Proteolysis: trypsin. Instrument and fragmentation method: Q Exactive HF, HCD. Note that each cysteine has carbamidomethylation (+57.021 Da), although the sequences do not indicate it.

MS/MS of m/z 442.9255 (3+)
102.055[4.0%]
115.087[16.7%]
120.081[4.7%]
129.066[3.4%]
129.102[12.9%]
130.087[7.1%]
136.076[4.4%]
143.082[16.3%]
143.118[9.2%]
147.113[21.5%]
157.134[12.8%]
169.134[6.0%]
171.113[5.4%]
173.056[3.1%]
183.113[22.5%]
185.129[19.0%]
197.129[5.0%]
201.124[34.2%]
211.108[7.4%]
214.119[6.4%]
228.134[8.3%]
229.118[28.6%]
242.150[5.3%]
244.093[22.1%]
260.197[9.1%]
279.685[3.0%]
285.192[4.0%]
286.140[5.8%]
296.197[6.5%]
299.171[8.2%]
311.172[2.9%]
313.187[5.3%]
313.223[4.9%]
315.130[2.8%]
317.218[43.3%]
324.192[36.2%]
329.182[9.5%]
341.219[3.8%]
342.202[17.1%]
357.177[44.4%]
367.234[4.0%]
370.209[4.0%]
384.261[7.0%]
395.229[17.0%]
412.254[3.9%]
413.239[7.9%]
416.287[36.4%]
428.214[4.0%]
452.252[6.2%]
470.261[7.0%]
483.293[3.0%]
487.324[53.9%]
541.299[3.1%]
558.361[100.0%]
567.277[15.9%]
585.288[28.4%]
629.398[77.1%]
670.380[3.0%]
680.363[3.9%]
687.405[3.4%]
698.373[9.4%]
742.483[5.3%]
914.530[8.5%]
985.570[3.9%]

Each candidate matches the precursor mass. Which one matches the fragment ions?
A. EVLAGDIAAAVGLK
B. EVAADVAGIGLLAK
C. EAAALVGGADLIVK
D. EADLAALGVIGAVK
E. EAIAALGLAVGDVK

A: EVLAGDIAAAVGLK. Matching the b and y ions to the spectrum gives 17 for A, 4 for B, 1 for C, 3 for D and 1 for E.

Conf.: secure, 99%
Ion assignments: 102.06 a1, 115.09 int(AA-28), 129.07 int(AG), 129.10 y1-18, 130.09 y1-17, 143.08 int(AA), 143.12 int(AV-28), 147.11 y1, 157.13 int(LA-28), 171.11 int(AV), 173.06 int(GD), 185.13 int(LA), 201.12 a2, 211.11 b2-18, 214.12 int(AAA), 228.13 int(AVG), 229.12 b2, 242.15 int(LAG), 244.09 int(AGD), 260.20 y2, 279.69 y6^2, 286.14 int(GDI), 299.17 int(AAVG), 313.19 int(AAAV), 317.22 y3, 324.19 b3-18, 341.22 int(VLAG), 342.20 b3, 357.18 int(LAGD), 395.23 b4-18, 413.24 b4, 416.29 y4, 452.25 b5-18, 470.26 b5, 487.32 y5, 558.36 y6, 567.28 b6-18, 585.29 b6, 629.40 y7, 670.38 a7, 680.36 b7-18, 698.37 b7, 742.48 y8, 914.53 y10, 985.57 y11